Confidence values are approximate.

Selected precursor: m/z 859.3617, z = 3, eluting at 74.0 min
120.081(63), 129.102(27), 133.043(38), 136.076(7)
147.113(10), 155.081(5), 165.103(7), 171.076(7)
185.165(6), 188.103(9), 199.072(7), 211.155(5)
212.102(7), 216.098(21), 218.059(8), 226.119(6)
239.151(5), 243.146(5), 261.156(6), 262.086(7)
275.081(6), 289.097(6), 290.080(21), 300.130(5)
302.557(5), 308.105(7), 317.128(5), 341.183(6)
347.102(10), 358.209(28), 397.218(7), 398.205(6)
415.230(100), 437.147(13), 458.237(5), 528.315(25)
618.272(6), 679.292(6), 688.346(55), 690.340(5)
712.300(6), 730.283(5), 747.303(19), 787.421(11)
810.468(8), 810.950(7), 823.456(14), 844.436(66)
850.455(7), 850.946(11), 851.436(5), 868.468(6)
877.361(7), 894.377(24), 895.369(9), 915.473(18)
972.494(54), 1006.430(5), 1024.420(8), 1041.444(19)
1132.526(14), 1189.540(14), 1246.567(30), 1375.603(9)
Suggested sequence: NTNKC[+57.0215]EFFC[+57.0215]EGGC[+57.0215]GAGVC[+57.0215]IGPNK
P(correct): 99%
Chemical formula: C105H162N32O36S4 | Calculated monoisotopic mass: 2575.0712 Da | Precursor neutral mass: 2575.063 Da | Stretches of unproven order: N1-T2, N3-K4
Fragment annotation: 147.113: y1 | 261.156: y2 | 358.209: y3 | 415.230: y4 | 528.315: y5 | 688.346: y6 | 787.421: y7 | 844.436: y8 | 915.473: y9 | 972.494: y10 | 1132.526: y11 | 1189.540: y12 | 1246.567: y13 | 1375.603: y14 | 216.098: b2 | 458.237: b4 | 618.272: b5 | 747.303: b6 | 894.377: b7 | 1041.444: b8 | 129.102: y1-H2O | 243.146: y2-H2O | 341.183: y3-NH3 | 397.218: y4-H2O | 398.205: y4-NH3 | 199.072: b2-NH3 | 730.283: b6-NH3 | 1024.420: b8-NH3 | 188.103: a2 | 155.081: internal-GP | 212.102: internal-PN | 218.059: internal-GC[+57.0215] | 262.086: internal-C[+57.0215]E-CO | 275.081: internal-GGC[+57.0215] | 289.097: internal-C[+57.0215]GA | 290.080: internal-C[+57.0215]E | 308.105: internal-FC[+57.0215] | 317.128: internal-GVC[+57.0215] | 347.102: internal-C[+57.0215]EG | 437.147: internal-C[+57.0215]EF | 120.081: imm. F | 133.043: imm. C(cam)

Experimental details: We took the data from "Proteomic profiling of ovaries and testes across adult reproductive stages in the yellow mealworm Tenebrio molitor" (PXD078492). Sample organism: Tenebrio molitor. Conditions of this sample: material: ovary; time: 1 days post-eclosion. The enzyme used for digestion was trypsin. Fragmentation: HCD; instrument: Q Exactive HF.